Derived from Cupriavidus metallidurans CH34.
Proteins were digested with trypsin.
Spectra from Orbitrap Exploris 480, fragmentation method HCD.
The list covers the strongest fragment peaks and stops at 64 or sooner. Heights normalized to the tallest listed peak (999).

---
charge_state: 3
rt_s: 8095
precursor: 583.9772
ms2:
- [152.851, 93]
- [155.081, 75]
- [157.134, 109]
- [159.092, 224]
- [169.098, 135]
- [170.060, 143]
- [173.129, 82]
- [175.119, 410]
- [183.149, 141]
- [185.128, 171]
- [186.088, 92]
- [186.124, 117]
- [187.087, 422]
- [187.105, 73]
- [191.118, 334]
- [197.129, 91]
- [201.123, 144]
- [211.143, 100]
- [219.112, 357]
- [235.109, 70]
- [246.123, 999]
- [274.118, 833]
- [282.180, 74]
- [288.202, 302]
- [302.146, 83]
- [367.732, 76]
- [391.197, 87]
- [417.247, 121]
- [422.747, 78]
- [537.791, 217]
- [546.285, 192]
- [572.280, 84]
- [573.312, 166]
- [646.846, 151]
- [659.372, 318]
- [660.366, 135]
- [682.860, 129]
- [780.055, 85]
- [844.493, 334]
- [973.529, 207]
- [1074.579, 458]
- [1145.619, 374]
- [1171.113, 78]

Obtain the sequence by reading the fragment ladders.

Precursor (3+) at m/z 583.9772: neutral mass 1748.910 Da.

The y ions, taken from the C-terminus, build up from water plus a proton (19.018):
y1 175.119: +156.101 = R
y2 288.202: +113.083 = L/I
y3 417.247: +129.045 = E
y4 546.285: +129.038 = E
y5 659.372: +113.087 = L/I
y6 844.493: +185.121 = K(+57.02)
y7 973.529: +129.036 = E
y8 1074.579: +101.050 = T
y9 1145.619: +71.040 = A
Difference between MH+ and the last y ion: 604.30 = residues not identified by this step

From these steps alone: [gap 604.30]ATEK(cam)LEELR. I and L are not distinguished.

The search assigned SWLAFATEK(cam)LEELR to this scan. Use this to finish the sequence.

- SWLAF: calculated 604.301, observed 604.30
Total: 1748.910 Da calculated, 1748.910 Da from the precursor.

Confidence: 0.90
Fragment ions: internal-LA-CO = 157.134 | imm(W) = 159.092 | y1 = 175.119 | internal-LA = 185.128 | internal-AF-CO = 191.118 | internal-AF = 219.112 | a2 = 246.123 | b2 = 274.118 | y2 = 288.202 | internal-AFAT = 391.197 | y3 = 417.247 | y6 2+ = 422.747 | y8 2+ = 537.791 | y4 = 546.285 | y9 2+ = 573.312 | y10 2+ = 646.846 | y5 = 659.372 | y6 = 844.493 | y7 = 973.529 | y8 = 1074.579 | y9 = 1145.619